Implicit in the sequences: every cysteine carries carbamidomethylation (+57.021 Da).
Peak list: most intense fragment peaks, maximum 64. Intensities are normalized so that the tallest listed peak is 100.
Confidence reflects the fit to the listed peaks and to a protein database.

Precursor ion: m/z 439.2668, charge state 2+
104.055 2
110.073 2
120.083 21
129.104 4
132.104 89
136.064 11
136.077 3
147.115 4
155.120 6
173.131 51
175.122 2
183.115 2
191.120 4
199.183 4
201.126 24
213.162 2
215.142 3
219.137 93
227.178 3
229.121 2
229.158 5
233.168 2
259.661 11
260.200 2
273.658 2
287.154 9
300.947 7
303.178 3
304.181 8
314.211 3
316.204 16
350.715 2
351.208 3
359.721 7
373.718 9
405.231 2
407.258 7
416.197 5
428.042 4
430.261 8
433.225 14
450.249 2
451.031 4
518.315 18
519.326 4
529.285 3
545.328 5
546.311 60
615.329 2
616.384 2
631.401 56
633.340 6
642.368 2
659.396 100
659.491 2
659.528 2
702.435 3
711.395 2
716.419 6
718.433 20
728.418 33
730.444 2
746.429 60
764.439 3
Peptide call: FRELLSI - 99%
Chemical formula: C41H68N10O11
Mass error: +13.8 ppm
Intensity explained: 75%
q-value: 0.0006
Precursor neutral mass: 876.519 Da
Order not shown by the fragments: F1-R2
Fragment annotation: y1+ (132.104); y2+ (219.137); b2+ (304.181); b3+ (433.225); b4+ (546.311); b4++ (273.658); b5+ (659.396); b6+ (746.429); b6++ (373.718); y2-H2O+ (201.126); y3-H2O+ (314.211); b2-NH3+ (287.154); b3-NH3+ (416.197); b4-NH3+ (529.285); b5-NH3+ (642.368); b6-H2O+ (728.418); a3+ (405.231); a4+ (518.315); a5+ (631.401); a6+ (718.433); precursor-H2O++ (430.261); int LL-CO (199.183); int LL (227.178); immonium F (120.083)

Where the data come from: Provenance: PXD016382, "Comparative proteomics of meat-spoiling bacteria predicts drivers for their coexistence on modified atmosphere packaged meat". The sample: material: bacterial cells; medium: meat simulation medium; time: exponential growth phase. Proteins were cut into peptides with trypsin. MS/MS on Q Exactive HF-X, fragmentation by HCD.